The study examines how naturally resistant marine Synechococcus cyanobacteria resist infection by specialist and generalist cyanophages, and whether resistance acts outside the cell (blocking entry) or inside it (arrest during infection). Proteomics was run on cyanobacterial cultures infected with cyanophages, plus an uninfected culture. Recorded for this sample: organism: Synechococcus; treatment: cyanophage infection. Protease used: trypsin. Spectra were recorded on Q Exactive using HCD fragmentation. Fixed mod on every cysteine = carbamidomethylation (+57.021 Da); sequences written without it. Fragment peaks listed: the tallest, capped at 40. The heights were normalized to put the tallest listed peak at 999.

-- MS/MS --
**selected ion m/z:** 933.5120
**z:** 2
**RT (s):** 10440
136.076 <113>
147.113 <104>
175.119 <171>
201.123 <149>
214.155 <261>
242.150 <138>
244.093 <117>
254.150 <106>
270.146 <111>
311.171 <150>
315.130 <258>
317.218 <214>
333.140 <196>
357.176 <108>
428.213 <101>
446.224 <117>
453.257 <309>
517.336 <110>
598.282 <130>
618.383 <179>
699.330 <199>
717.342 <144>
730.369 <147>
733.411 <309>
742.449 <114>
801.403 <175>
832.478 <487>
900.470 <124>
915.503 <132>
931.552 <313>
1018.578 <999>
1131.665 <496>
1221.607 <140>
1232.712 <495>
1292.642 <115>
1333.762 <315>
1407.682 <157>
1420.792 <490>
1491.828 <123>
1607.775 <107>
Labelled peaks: y1 (147.11), b2 (201.12), b3-H2O (270.15), y3 (317.22), internal SSSA (333.14), b4-H2O (357.18), b5-H2O (428.21), b5 (446.22), y5 (517.34), y6 (618.38), b8-H2O (717.34), y7 (733.41), y8 (832.48), y9 (931.55), y10 (1018.58), y11 (1131.67), y12 (1232.71), y13 (1333.76), y14 (1420.79), y15 (1491.83)
Best candidate: ISSSASTTLSVVDTSIGIK
Chance of being right: 99%
Molecular formula: C79H140N20O31 | Calculated monoisotopic mass: 1864.9993 Da | Cleavage: one end was not made by the enzyme